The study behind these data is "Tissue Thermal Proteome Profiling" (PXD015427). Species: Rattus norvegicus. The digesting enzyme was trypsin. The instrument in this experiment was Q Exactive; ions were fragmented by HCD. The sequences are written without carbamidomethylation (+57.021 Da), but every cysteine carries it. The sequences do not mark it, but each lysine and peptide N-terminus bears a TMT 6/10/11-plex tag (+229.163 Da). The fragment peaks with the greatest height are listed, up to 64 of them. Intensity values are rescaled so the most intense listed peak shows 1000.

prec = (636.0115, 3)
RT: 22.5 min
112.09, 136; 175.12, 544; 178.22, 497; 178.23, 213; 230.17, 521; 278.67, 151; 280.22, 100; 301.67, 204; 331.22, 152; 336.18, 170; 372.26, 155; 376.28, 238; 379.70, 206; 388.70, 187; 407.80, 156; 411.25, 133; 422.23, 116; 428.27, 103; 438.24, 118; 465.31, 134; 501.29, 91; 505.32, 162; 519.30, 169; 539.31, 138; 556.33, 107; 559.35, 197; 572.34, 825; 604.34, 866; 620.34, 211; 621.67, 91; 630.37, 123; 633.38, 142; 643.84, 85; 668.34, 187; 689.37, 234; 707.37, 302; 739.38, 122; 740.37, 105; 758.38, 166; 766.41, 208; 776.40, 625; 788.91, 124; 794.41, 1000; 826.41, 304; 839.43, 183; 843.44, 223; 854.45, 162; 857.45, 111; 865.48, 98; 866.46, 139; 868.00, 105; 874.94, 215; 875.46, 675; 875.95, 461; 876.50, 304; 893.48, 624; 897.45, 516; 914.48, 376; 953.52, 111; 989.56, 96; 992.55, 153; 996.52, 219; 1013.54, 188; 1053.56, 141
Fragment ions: 175.12 y1 +R | 428.27 y3 +PR | 556.33 y4 +Q | 278.67 y4++ | 843.44 y7 +SAE | 422.23 y7++ | 914.48 y8 +A | 1013.54 y9 +V | 643.84 y12++ +SSV | 331.22 b1 +T | 519.30 b3 +ST | 620.34 b4 +T | 707.37 b5 +S | 794.41 b6 +S | 893.48 b7 +V | 992.55 b8 +V | 866.46 b15++ | 411.25 y3-NH3 | 539.31 y4-NH3 | 668.34 y5-NH3 | 739.38 y6-NH3 | 826.41 y7-NH3 | 897.45 y8-NH3 | 996.52 y9-NH3 | 501.29 b3-H2O | 689.37 b5-H2O | 776.40 b6-H2O | 857.45 b15-H2O++ | 766.41 a6 | 865.48 a7 | 953.52 precursor++ | 112.09 imm(R-NH3) | 230.17 cleaved tag
Possible peptides:
1) TSTTSSVVASAEQPRR [99%]
Elemental formula: C75[13C]4H137N24[15N]O29 | Protein match: Protein phosphatase inhibitor 2 (Ppp1r2, P50411) | Protein positions: 19-34 | Neutral mass: 1905.013 Da | Residues the ladder does not order: S2-T3, S10-E12, P14-R15